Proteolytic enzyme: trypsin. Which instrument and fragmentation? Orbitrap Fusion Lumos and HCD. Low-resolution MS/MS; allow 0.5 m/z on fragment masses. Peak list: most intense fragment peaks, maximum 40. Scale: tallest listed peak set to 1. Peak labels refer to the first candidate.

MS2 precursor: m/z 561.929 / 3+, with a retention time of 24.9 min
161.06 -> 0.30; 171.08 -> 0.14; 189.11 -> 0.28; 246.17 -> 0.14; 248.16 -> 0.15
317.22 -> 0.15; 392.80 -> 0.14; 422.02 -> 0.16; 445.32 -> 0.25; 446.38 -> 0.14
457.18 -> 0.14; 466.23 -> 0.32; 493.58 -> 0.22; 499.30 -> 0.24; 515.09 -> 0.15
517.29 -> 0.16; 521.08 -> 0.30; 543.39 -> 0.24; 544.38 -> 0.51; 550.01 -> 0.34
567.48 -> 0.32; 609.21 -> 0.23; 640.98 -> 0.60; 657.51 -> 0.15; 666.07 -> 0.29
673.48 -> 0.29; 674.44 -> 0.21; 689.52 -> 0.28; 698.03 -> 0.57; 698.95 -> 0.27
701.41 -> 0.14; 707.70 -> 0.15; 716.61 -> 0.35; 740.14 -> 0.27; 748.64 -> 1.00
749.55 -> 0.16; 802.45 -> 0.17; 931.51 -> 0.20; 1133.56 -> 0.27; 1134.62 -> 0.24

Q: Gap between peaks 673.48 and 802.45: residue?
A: Gap: 128.97 | Match: glutamate (E) | Residue mass: 129.04

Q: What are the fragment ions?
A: 161.06 a2; 171.08 b2-H2O; 189.11 b2; 246.17 y2; 317.22 y3; 392.80 y7-H2O(2+); 445.32 y4; 466.23 y8(2+); 499.30 y13(3+); 543.39 y5-NH3; 567.48 y10(2+); 640.98 y11(2+); 673.48 y6; 698.03 y12(2+); 748.64 y13(2+); 802.45 y7; 931.51 y8; 1133.56 y10; 1134.62 y10 M+1

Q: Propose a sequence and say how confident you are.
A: STTNM(ox)SDEEIDKAVK
Confidence: firm, 99%
Runners-up: none

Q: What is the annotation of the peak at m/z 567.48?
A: At m/z 567.48 the ion is y10(2+), which denotes the last 10 residues (SDEEIDKAVK), charge 2+.

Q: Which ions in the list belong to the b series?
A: b2.